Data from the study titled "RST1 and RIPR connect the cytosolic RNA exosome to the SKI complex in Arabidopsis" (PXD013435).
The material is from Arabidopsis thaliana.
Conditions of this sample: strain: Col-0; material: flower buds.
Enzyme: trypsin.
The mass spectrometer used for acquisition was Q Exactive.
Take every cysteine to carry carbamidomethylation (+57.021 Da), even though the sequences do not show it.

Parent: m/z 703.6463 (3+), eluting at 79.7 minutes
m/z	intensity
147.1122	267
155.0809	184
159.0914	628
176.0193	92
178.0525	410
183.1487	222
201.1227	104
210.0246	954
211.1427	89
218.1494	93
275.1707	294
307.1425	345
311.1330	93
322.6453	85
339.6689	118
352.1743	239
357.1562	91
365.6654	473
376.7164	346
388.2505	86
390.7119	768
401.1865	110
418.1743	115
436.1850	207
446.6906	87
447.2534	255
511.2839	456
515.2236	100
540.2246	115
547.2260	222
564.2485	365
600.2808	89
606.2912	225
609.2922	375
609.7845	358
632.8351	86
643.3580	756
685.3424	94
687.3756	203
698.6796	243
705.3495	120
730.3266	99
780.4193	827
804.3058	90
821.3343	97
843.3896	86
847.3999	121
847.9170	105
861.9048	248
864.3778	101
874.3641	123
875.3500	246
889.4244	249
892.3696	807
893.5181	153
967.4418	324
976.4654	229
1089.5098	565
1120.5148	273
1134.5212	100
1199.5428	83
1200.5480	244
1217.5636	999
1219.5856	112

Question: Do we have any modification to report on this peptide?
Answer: The answer is no.

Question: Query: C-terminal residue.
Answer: K, lysine.

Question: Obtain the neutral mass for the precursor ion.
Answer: 2107.917 Da; that is (m/z − 1.00728) times 3.

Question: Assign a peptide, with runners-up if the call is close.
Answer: QSHPNPCAPGSSWPGIECK
Assignment confidence: 0.99

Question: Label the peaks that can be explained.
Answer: {"y11": 1217.5636, "b8": 892.3696, "imm. W": 159.0914, "y11++": 609.2922, "b5": 564.2485, "y2": 307.1425, "y10": 1120.5148, "y1": 147.1122, "y7": 889.4244, "b8-NH3": 875.3500, "y11-NH3": 1200.5480, "y6++": 352.1743, "y8": 976.4654, "y5": 606.2912, "b5-NH3": 547.2260, "y3": 436.1850, "PG internal": 155.0809, "b8-H2O": 874.3641, "y3-H2O": 418.1743, "PNPCA internal": 540.2246, "a8": 864.3778, "PGSSW internal": 515.2236, "b7": 821.3343, "y6-H2O": 685.3424, "b7-NH3": 804.3058, "y11-H2O++": 600.2808, "b8++": 446.6906, "b6-NH3++": 322.6453, "y11-H2O": 1199.5428}